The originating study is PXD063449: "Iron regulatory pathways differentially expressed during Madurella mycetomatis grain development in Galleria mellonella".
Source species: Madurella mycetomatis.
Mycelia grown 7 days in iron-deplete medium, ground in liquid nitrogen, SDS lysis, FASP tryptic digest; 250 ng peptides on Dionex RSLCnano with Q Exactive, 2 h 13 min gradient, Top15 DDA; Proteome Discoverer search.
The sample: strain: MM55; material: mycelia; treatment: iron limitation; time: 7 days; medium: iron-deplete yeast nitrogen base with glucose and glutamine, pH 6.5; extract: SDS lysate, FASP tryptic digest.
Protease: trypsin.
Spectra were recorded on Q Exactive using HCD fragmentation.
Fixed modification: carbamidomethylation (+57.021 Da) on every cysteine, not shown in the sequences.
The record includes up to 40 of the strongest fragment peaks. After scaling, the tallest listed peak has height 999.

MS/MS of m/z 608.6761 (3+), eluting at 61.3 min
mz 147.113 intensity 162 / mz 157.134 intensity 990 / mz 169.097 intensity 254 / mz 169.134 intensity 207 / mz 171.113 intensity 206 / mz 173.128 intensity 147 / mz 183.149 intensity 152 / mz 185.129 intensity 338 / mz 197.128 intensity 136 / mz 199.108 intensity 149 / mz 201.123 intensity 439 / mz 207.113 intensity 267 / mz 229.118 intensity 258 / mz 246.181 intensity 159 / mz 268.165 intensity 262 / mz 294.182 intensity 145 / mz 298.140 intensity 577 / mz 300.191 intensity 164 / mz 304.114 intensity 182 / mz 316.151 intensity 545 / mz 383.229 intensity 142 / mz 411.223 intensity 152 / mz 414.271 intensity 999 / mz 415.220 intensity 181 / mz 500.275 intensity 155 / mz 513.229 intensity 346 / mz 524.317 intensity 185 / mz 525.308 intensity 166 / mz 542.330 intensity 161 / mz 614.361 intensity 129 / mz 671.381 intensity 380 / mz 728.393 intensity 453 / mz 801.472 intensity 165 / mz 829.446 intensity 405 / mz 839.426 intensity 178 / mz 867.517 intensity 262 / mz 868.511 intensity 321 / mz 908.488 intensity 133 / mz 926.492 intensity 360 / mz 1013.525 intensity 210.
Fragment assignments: {"147.11": "y1", "157.13": "a2", "169.10": "internal PA", "171.11": "internal AV", "173.13": "internal SL-CO", "185.13": "b2", "199.11": "internal PT", "201.12": "internal SL", "229.12": "internal LD", "246.18": "y2", "268.17": "internal PAV", "298.14": "internal LDS-H2O", "300.19": "y3-NH3", "316.15": "internal LDS", "383.23": "internal VVSP", "414.27": "y4", "415.22": "y8 2+", "500.28": "b5", "513.23": "internal PTGEQ", "525.31": "y5-NH3", "542.33": "y5", "728.39": "y7", "829.45": "y8", "908.49": "y9-H2O", "926.49": "y9", "1013.53": "y10"}
Likeliest peptide: AILDSLVVSPTGEQPAVK
Chance of being right: 99%
Lower-ranked matches: none close
Modified residues: none
Error: +1.3 ppm
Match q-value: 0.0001
Protein: nitric oxide dioxygenase (MMYC01_207155, A0A175W1X2)
Taxon: Madurella mycetomatis
Measured neutral mass: 1823.006 Da
Residues whose order the peaks leave open: A1-I2, L3-S5, L6-V8, G12-E13, P15-A16